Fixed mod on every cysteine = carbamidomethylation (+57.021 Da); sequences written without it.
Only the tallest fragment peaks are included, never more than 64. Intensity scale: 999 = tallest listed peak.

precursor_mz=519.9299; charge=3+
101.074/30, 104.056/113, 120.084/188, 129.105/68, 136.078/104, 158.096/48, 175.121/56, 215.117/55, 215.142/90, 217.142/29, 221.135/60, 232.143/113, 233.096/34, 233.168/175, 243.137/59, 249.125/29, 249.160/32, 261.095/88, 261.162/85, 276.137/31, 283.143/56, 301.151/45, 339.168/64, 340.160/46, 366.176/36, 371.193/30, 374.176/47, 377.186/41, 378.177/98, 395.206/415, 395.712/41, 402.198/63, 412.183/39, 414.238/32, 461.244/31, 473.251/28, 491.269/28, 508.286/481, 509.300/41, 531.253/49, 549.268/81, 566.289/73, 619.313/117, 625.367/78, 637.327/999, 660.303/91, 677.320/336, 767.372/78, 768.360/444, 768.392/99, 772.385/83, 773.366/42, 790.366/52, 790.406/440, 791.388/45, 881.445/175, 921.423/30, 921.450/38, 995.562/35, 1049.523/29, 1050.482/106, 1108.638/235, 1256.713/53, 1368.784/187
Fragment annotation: 175.121 y1, 232.143 y2, 395.206 y3, 508.286 y4, 637.327 y5, 768.360 y6, 881.445 y7, 301.151 b3, 402.198 b4, 549.268 b5, 677.320 b6, 339.168 b6(2+), 790.406 b7, 395.712 b7(2+), 921.450 b8, 1050.482 b9, 215.117 y2-NH3, 378.177 y3-NH3, 491.269 y4-NH3, 619.313 y5-H2O, 283.143 b3-H2O, 531.253 b5-H2O, 660.303 b6-NH3, 772.385 b7-H2O, 249.125 internal TF, 276.137 internal FQ, 374.176 internal LME, 104.056 immonium M, 120.084 immonium F, 136.078 immonium Y
Best hit: DGKTFQLMELYGR (prob. 99%)
Molecular formula: C69H108N18O21S
Explained intensity: 70%
Order taken from the database: D1-K3

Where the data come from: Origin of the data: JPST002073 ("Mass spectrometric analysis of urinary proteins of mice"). The sample is from Mus musculus. The study identifies urinary proteins that rise when proximal tubular endocytic uptake via megalin is lost. Urine from conditional megalin knockout mice was compared with control mice, and urine from cilastatin-treated C57BL/6J mice with vehicle-treated mice, with four mice per group and two injections per sample. The sample: material: urine. Peptides were produced with trypsin as the protease. What were the spectra measured on? TripleTOF 5600.